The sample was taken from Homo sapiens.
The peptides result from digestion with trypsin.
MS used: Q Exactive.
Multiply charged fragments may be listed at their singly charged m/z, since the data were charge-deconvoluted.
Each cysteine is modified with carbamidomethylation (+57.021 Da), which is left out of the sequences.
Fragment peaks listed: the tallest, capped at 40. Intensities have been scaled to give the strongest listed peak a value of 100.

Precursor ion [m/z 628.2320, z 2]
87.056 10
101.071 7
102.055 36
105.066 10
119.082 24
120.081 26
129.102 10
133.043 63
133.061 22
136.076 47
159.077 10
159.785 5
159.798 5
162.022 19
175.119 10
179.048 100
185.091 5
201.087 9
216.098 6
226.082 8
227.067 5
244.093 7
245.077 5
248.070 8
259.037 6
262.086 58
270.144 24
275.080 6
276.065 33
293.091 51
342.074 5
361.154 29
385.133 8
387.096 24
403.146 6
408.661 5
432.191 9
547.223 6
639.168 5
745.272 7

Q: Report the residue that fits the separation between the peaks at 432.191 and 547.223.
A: The two peaks differ by 115.032; this matches aspartate (D), residue mass 115.027.

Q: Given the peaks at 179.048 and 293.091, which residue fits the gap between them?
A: The separation is 114.043, consistent with asparagine (N) at residue mass 114.043.

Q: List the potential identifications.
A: TCVADESAENC, confident, 99%

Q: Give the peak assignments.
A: {"179.05": "y1", "293.09": "y2", "262.09": "b2", "361.15": "b3", "432.19": "b4", "547.22": "b5", "275.08": "y2-H2O", "276.07": "y2-NH3", "403.15": "internal-ADES", "87.06": "immonium N", "102.06": "immonium E", "133.04": "immonium C(cam)"}